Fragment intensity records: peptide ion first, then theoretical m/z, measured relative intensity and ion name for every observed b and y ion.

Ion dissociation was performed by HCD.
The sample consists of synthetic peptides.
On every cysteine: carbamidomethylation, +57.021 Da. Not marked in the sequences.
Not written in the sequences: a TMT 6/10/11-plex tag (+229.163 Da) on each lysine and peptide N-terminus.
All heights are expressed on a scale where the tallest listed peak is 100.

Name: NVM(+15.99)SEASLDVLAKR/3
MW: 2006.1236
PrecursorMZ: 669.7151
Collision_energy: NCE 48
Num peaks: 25
175.119 70 y(1)
266.692 1 y(2)²⁺
302.211 5 y(3)²⁺
344.213 100 b(1)
358.753 7 y(4)²⁺
408.287 54 y(5)²⁺
443.282 40 b(2)
465.800 4 y(6)²⁺
522.342 6 y(7)²⁺
532.377 5 y(2)
565.858 4 y(8)²⁺
590.317 6 b(3)
601.377 6 y(9)²⁺
603.414 8 y(3)
665.898 9 y(10)²⁺
677.349 4 b(4)
709.414 3 y(11)²⁺
716.498 6 y(4)
806.392 2 b(5)
815.566 13 y(5)
877.429 2 b(6)
930.593 6 y(6)
1043.677 3 y(7)
1130.709 3 y(8)
1201.747 3 y(9)

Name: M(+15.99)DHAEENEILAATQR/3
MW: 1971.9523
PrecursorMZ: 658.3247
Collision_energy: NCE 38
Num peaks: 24
175.119 27 y(1)
303.178 6 y(2)
315.149 70 b(3)²⁺
350.668 30 b(4)²⁺
377.206 2 b(1)
404.225 11 y(3)
415.189 38 b(5)²⁺
475.262 26 y(4)
479.711 26 b(6)²⁺
492.233 13 b(2)
536.732 30 b(7)²⁺
546.299 61 y(5)
601.253 26 b(8)²⁺
629.291 16 b(3)
657.795 1 b(9)²⁺
659.383 100 y(6)
700.329 6 b(4)
772.468 21 y(7)
829.371 3 b(5)
901.510 7 y(8)
958.414 2 b(6)
1015.553 6 y(9)
1144.596 4 y(10)
1273.638 2 y(11)

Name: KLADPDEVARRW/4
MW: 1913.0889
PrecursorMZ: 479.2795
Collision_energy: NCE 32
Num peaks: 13
294.218 2 b(1)²⁺
344.206 8 y(5)²⁺
350.760 2 b(2)²⁺
361.198 1 y(2)
386.278 4 b(3)²⁺
408.727 34 y(6)²⁺
443.792 100 b(4)²⁺
492.318 2 b(5)²⁺
514.767 76 y(8)²⁺
518.640 2 b(10)³⁺
549.832 46 b(6)²⁺
614.353 17 b(7)²⁺
664.341 2 y(11)²⁺

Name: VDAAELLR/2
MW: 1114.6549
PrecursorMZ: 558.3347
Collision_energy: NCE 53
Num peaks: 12
175.119 100 y(1)
288.203 11 y(2)
329.239 21 b(1)
401.287 14 y(3)
444.266 84 b(2)
515.303 63 b(3)
530.330 1 y(4)
586.340 48 b(4)
601.367 2 y(5)
672.404 13 y(6)
715.382 21 b(5)
787.431 2 y(7)

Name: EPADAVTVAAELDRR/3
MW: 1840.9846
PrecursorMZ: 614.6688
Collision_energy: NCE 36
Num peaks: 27
166.114 77 y(2)²⁺
175.119 100 y(1)
223.627 34 y(3)²⁺
280.169 11 y(4)²⁺
331.220 34 y(2)
359.213 27 b(1)
380.209 2 y(6)²⁺
415.728 7 y(7)²⁺
446.247 9 y(3)
456.266 5 b(2)
465.262 2 y(8)²⁺
515.786 7 y(9)²⁺
527.303 5 b(3)
559.331 2 y(4)
600.838 11 y(11)²⁺
642.330 52 b(4)
713.367 64 b(5)
742.397 25 y(14)²⁺
759.411 5 y(6)
812.435 34 b(6)
830.448 5 y(7)
834.444 14 b(14)²⁺
913.483 16 b(7)
929.516 5 y(8)
1012.551 9 b(8)
1083.588 5 b(9)
1511.779 5 b(13)

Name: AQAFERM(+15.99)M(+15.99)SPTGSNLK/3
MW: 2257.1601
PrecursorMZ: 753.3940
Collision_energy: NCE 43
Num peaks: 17
301.207 57 b(1)
376.276 100 y(1)
429.266 64 b(2)
466.761 28 b(6)²⁺
489.360 34 y(2)
500.303 68 b(3)
516.798 5 y(8)²⁺
590.316 6 y(9)²⁺
603.403 22 y(3)
647.371 45 b(4)
690.435 15 y(4)
747.456 35 y(5)
776.414 43 b(5)
848.504 14 y(6)
932.515 3 b(6)
945.557 30 y(7)
1032.589 6 y(8)

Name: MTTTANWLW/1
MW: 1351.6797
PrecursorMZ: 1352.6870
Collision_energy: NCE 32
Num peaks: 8
361.211 15 b(1)
462.258 15 b(2)
563.306 19 b(3)
664.354 32 b(4)
735.391 44 b(5)
849.434 100 b(6)
1035.513 66 b(7)
1148.597 33 b(8)

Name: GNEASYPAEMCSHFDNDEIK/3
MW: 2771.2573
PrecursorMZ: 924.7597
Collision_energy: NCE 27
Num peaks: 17
376.276 60 y(1)
489.360 20 y(2)
618.402 40 y(3)
623.817 60 y(8)²⁺
667.333 40 y(9)²⁺
688.346 20 b(5)
747.348 20 y(10)²⁺
812.868 40 y(11)²⁺
832.356 80 b(13)²⁺
847.472 40 y(5)
851.410 100 b(6)
905.890 60 b(14)²⁺
961.435 60 y(14)²⁺
962.499 60 y(6)
1077.938 40 b(17)²⁺
1109.568 60 y(7)
1148.542 20 b(9)

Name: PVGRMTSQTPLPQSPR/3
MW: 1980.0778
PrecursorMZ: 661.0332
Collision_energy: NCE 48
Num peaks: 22
175.119 100 y(1)
272.172 54 y(2)
292.661 8 y(5)²⁺
320.211 19 b(4)²⁺
359.204 26 y(3)
397.730 5 y(7)²⁺
426.291 42 b(2)
436.255 14 b(6)²⁺
479.771 12 b(7)²⁺
483.313 20 b(3)
487.262 14 y(4)
543.800 38 b(8)²⁺
584.315 89 y(5)
594.324 30 b(9)²⁺
642.850 9 b(10)²⁺
697.399 10 y(6)
699.392 7 b(11)²⁺
794.452 51 y(7)
895.500 8 y(8)
958.534 9 b(7)
1086.593 4 b(8)
1110.590 7 y(10)

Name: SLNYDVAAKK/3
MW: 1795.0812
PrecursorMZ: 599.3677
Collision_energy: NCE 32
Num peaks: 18
317.202 8 b(1)
367.270 3 y(2)²⁺
376.276 10 y(1)
402.789 10 y(3)²⁺
430.286 5 b(2)
438.308 11 y(4)²⁺
487.842 100 y(5)²⁺
544.329 6 b(3)
545.355 6 y(6)²⁺
626.887 6 y(7)²⁺
683.908 7 y(8)²⁺
707.393 2 b(4)
710.914 6 b(9)²⁺
733.534 1 y(2)
740.450 7 y(9)²⁺
804.571 3 y(3)
822.419 25 b(5)
875.608 3 y(4)

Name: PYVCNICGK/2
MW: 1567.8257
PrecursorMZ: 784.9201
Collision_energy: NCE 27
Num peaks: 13
376.276 50 y(1)
433.297 63 y(2)
490.286 73 b(2)
589.355 100 b(3)
593.328 81 y(3)
749.385 37 b(4)
820.455 44 y(5)
863.428 39 b(5)
976.512 51 b(6)
980.485 97 y(6)
1079.554 48 y(7)
1136.543 13 b(7)
1242.617 15 y(8)

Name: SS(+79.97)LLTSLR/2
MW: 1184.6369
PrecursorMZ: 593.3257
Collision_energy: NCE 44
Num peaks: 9
175.119 53 y(1)
288.203 9 y(2)
317.202 100 b(1)
375.235 6 y(3)
476.283 8 y(4)
484.201 2 b(2)
589.367 5 y(5)
597.285 2 b(3)
702.451 7 y(6)

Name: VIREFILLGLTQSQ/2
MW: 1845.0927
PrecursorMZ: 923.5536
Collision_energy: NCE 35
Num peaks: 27
147.076 29 y(1)
234.108 50 y(2)
329.239 11 b(1)
362.167 9 y(3)
442.323 4 b(2)
463.215 7 y(4)
550.855 31 b(7)²⁺
598.424 5 b(3)
607.397 38 b(8)²⁺
633.320 2 y(6)
635.908 100 b(9)²⁺
692.450 64 b(10)²⁺
727.466 7 b(4)
742.974 51 b(11)²⁺
746.404 4 y(7)
807.003 43 b(12)²⁺
850.519 19 b(13)²⁺
874.535 9 b(5)
987.619 20 b(6)
1100.703 34 b(7)
1213.787 32 b(8)
1270.808 48 b(9)
1383.893 27 b(10)
1404.785 2 y(12)
1484.940 14 b(11)
1517.869 6 y(13)
1612.999 6 b(12)

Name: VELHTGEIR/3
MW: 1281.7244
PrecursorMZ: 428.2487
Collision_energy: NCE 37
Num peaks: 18
175.119 20 y(1)
288.203 36 y(2)
329.239 20 b(1)
354.716 5 b(4)²⁺
356.690 3 y(6)²⁺
405.240 3 b(5)²⁺
417.246 2 y(3)
433.750 2 b(6)²⁺
458.281 100 b(2)
474.267 24 y(4)
498.272 2 b(7)²⁺
554.814 1 b(8)²⁺
571.365 47 b(3)
575.315 46 y(5)
708.424 1 b(4)
712.374 6 y(6)
825.458 1 y(7)
954.500 1 y(8)